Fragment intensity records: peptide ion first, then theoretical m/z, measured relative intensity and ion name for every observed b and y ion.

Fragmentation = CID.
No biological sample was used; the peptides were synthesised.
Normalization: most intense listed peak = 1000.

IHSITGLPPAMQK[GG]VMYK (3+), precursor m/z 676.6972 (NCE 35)
```text
251.150 140 <b2>
276.661 10 <b5 2+>
310.176 80 <y2>
338.182 30 <b3>
361.713 10 <b7 2+>
410.240 50 <b8 2+>
441.217 100 <y3>
451.266 30 <b4>
455.744 40 <y6 2+>
458.766 30 <b9 2+>
494.285 30 <b10 2+>
521.265 110 <y7 2+>
540.285 110 <y4>
552.314 20 <b5>
556.783 20 <y8 2+>
559.805 40 <b11 2+>
605.310 80 <y9 2+>
609.336 90 <b6>
623.834 30 <b12 2+>
653.836 1000 <y10 2+>
710.378 30 <y11 2+>
722.420 540 <b7>
738.889 90 <y12 2+>
744.903 50 <b13 2+>
782.423 90 <y5>
789.413 130 <y13 2+>
794.437 80 <b14 2+>
819.472 40 <b8>
845.955 90 <y14 2+>
859.958 110 <b15 2+>
889.471 610 <y15 2+>
910.482 120 <y6>
916.525 20 <b9>
941.489 140 <b16 2+>
958.000 30 <y16 2+>
987.562 60 <b10>
1041.522 60 <y7>
1112.559 30 <y8>
1118.603 10 <b11>
1209.612 100 <y9>
1306.665 110 <y10>
```

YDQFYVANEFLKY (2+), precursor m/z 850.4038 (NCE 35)
```text
279.098 20 <b2>
310.176 290 <y2>
407.156 120 <b3>
423.260 100 <y3>
442.729 20 <y7 2+>
554.225 200 <b4>
570.329 180 <y4>
573.795 20 <y9 2+>
699.371 210 <y5>
711.359 160 <y11 2+>
717.288 390 <b5>
759.867 110 <b12 2+>
768.872 180 <y12 2+>
813.414 450 <y6>
816.356 730 <b6>
884.451 910 <y7>
887.393 310 <b7>
983.520 720 <y8>
1001.436 130 <b8>
1130.479 210 <b9>
1146.583 610 <y9>
1277.547 190 <b10>
1293.651 260 <y10>
1390.631 1000 <b11>
1421.710 30 <y11>
1518.726 40 <b12>
```

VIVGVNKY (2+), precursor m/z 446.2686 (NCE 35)
```text
182.081 140 <y1>
213.160 390 <b2>
310.176 10 <y2>
312.228 100 <b3>
340.192 120 <y6 2+>
355.732 60 <b7 2+>
369.250 40 <b4>
396.734 10 <y7 2+>
424.219 100 <y3>
468.318 60 <b5>
523.287 50 <y4>
580.309 320 <y5>
582.361 20 <b6>
679.377 1000 <y6>
710.456 240 <b7>
792.461 10 <y7>
```

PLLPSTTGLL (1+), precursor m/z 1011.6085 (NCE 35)
```text
324.228 20 <b3>
504.303 20 <y5>
508.313 30 <b5>
591.335 40 <y6>
609.361 40 <b6>
688.388 1000 <y7>
710.408 80 <b7>
767.430 100 <b8>
801.472 270 <y8>
880.514 510 <b9>
```

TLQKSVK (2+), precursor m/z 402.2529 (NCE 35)
```text
147.113 80 <y1>
215.139 380 <b2>
246.181 30 <y2>
279.666 30 <b5 2+>
295.187 40 <y5 2+>
333.213 120 <y3>
343.198 50 <b3>
351.729 200 <y6 2+>
461.308 170 <y4>
471.293 30 <b4>
558.325 50 <b5>
589.367 1000 <y5>
657.393 130 <b6>
702.451 30 <y6>
```

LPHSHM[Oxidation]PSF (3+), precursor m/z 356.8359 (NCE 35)
```text
166.086 210 <y1>
253.118 10 <y2>
286.651 60 <b5 2+>
360.168 10 <b6 2+>
408.695 30 <b7 2+>
429.682 60 <y7 2+>
452.211 1000 <b8 2+>
478.208 220 <y8 2+>
```